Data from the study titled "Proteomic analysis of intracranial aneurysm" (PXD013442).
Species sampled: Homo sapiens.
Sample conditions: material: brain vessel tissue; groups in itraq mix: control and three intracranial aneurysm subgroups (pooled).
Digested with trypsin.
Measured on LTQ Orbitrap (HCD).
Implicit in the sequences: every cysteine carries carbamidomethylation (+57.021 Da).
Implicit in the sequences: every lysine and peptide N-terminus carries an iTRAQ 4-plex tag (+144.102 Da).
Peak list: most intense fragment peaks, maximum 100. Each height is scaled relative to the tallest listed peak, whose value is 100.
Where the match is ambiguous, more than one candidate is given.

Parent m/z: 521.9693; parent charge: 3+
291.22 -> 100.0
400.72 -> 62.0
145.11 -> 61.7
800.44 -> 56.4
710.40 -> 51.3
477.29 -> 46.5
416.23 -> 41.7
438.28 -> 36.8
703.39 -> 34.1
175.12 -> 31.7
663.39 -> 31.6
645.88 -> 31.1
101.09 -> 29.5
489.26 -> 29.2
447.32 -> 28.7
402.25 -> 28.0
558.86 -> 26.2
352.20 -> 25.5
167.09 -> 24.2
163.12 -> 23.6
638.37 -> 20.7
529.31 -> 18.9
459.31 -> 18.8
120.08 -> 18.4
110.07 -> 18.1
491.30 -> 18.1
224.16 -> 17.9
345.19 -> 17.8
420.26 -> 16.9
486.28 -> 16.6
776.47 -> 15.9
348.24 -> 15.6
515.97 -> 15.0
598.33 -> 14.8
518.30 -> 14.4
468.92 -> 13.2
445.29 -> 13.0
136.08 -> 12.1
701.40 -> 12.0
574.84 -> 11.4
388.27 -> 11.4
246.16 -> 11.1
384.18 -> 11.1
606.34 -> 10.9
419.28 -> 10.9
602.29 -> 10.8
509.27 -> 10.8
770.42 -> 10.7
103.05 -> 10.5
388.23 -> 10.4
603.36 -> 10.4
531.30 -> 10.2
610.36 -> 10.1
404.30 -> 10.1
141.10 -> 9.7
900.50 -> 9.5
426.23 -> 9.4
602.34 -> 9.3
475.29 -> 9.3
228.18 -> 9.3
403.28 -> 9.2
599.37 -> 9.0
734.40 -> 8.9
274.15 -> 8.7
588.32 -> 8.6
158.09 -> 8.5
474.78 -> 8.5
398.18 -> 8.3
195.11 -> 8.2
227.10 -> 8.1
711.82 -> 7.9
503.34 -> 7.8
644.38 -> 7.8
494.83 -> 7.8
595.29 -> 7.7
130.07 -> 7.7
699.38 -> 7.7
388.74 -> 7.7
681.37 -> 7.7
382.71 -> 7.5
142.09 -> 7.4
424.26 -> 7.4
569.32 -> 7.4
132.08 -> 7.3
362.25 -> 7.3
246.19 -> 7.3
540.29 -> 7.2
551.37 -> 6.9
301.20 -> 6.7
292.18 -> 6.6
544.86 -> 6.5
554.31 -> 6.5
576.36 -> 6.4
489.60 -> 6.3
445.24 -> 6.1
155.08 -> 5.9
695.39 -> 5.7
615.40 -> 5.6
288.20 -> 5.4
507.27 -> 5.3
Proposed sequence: EAALSTALSEKR 99%
PTMs: only the fixed ones
Chemical formula: C61[13C]6H118N18[15N]2O22
Theoretical neutral mass: 1562.8872 Da
Explained intensity: 29%
Backbone bonds with an ion: 11 of 11
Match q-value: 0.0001
Neutral mass: 1562.886 Da
Assignments:
145.11 intact tag
158.09 y1-NH3
175.12 y1
224.16 y2++
246.16 a1
274.15 b1
345.19 b2
388.23 a3
388.74 y5++
416.23 b3
424.26 y6++
447.32 y2
474.78 y7++
475.29 y7++ isotope
515.97 precursor-H2O+++
518.30 y8++
529.31 b4
574.84 y9++
576.36 y3
598.33 b5-H2O
610.36 y10++
645.88 y11++
663.39 y4
695.39 b11++
699.38 b6-H2O
770.42 b7-H2O
776.47 y5